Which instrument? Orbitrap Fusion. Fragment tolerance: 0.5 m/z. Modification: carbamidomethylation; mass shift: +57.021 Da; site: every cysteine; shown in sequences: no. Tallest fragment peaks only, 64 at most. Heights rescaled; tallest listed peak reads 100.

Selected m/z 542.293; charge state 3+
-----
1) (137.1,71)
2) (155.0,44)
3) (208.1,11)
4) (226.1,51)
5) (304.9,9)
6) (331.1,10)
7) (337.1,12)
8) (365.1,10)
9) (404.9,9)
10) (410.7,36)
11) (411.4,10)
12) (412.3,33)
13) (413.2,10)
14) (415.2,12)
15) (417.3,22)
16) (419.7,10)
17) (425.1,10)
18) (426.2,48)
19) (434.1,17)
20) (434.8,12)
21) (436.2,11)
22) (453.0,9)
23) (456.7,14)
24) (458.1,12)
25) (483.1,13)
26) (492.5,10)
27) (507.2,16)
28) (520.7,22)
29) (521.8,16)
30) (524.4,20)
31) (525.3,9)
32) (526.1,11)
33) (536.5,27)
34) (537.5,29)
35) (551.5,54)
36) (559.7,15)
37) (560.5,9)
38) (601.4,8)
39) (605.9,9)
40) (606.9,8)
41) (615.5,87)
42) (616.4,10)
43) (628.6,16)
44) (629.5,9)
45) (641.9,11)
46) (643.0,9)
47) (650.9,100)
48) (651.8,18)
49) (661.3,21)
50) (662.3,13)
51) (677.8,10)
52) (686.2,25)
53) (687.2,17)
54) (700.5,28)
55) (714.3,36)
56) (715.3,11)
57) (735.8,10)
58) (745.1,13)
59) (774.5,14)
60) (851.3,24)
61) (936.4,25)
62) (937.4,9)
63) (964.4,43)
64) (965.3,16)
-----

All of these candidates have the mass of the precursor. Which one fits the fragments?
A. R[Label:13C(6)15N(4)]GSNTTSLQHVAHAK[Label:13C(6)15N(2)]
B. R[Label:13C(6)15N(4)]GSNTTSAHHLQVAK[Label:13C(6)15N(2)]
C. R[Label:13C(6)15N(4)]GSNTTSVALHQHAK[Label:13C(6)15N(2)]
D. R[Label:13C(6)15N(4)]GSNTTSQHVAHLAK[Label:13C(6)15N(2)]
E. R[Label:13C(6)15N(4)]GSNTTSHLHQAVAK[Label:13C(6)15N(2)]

E, that is, R[Label:13C(6)15N(4)]GSNTTSHLHQAVAK[Label:13C(6)15N(2)]. Matched b and y fragment ions: 9 for A, 10 for B, 9 for C, 8 for D and 19 for E.

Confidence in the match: near certain
Marked peaks: 137.1 -> y1-18, 155.0 -> y1, 208.1 -> y2-18, 226.1 -> y2, 331.1 -> y6^2, 410.7 -> b11^3, 417.3 -> b8-18^2, 425.1 -> b4, 426.2 -> b8^2, 456.7 -> y8^2, 507.2 -> y5-17, 524.4 -> y5, 525.3 -> y5 13C, 526.1 -> b5, 536.5 -> p-18^3, 551.5 -> b10^2, 615.5 -> b11^2, 641.9 -> b12-18^2, 650.9 -> b12^2, 661.3 -> y6, 700.5 -> b13^2, 714.3 -> b7, 715.3 -> b7 13C, 735.8 -> b14^2, 774.5 -> y7, 851.3 -> b8, 964.4 -> b9, 965.3 -> b9 13C